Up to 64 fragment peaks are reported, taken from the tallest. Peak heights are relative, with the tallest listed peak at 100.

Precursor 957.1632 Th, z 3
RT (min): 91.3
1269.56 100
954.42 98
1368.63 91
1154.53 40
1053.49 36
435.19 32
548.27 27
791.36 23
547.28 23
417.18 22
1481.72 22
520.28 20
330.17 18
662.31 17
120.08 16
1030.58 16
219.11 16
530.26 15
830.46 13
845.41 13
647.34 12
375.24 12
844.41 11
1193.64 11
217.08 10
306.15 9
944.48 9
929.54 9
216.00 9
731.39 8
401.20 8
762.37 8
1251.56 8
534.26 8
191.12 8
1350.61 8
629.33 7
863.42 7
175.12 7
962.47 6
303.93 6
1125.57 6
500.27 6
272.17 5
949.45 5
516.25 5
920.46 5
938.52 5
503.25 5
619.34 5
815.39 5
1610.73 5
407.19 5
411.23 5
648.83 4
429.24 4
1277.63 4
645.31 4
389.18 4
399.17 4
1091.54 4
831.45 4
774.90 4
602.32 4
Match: GKQIHNFISTSTFSQYTVVDDIAVAK (probable, 90%)
Modified residues: none
Elemental formula: C129H201N33O41
Precursor error: +0.7 ppm
Matched intensity: 10%
Bond coverage: 7 of 25
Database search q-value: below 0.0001
Species: Mus musculus
Precursor neutral mass: 2868.468 Da
Interpreted peaks:
| m/z | ion |
|---|---|
| 120.08 | immonium F |
| 648.83 | b12-18^2 |
| 731.39 | y7 |
| 774.90 | b14^2 |
| 830.46 | y8 |
| 920.46 | b16^2 |
| 929.54 | y9 |
| 938.52 | b8 |
| 962.47 | b17-17^2 |
| 1030.58 | y10 |
| 1193.64 | y11 |

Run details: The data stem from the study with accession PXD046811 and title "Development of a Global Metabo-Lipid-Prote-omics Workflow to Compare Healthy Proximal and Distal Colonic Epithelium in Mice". Source organism: Mus musculus. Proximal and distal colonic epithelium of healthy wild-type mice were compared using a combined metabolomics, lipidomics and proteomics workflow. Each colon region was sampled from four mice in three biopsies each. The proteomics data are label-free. The sample: genotype: wild type; health: healthy. Enzymatic digestion was performed using trypsin. Fragment spectra were generated by HCD and measured on Q Exactive HF-X.